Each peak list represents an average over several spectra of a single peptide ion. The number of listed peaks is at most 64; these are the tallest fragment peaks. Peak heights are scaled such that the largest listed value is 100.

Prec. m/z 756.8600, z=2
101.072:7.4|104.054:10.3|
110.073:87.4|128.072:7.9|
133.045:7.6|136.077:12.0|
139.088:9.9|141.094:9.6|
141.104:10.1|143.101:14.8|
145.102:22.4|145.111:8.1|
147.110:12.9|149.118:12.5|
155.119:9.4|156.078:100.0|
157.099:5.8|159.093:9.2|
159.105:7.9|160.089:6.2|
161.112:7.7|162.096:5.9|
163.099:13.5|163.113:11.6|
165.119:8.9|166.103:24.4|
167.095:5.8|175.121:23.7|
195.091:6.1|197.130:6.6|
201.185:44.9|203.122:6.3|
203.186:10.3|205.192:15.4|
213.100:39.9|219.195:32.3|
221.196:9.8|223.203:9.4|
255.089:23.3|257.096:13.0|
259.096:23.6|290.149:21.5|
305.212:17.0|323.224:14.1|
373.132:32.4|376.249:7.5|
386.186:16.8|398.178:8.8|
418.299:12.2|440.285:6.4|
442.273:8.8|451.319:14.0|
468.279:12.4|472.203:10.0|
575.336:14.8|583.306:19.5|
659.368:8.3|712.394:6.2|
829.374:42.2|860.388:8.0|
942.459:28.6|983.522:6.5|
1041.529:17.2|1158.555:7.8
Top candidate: [iTRAQ8plex]-YDMDLVVC[Carbamidomethyl]GH
Probability: 99%
Chemical formula: C58[13C]7H101N16[15N]O20S2
Calculated monoisotopic mass: 1511.7055 Da
Share of listed intensity explained: 43%
Protein: Universal stress protein A (uspA, P0AED0)
Taxon: Escherichia coli
Residues whose order the peaks leave open: M3-D4
Ion assignments:
Imm-M: 104.054
Imm-H: 110.073
Imm-C(cam): 133.045
Imm-Y: 136.077
y1: 156.078
y2-H2O: 195.091
y2: 213.100
tag ion: 305.212
y3: 373.132
a1: 440.285
b1: 468.279
y4: 472.203
b2: 583.306
b4: 829.374
b5: 942.459
b6: 1041.529

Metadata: The sample was taken from Escherichia coli. Precursor fragmentation: HCD.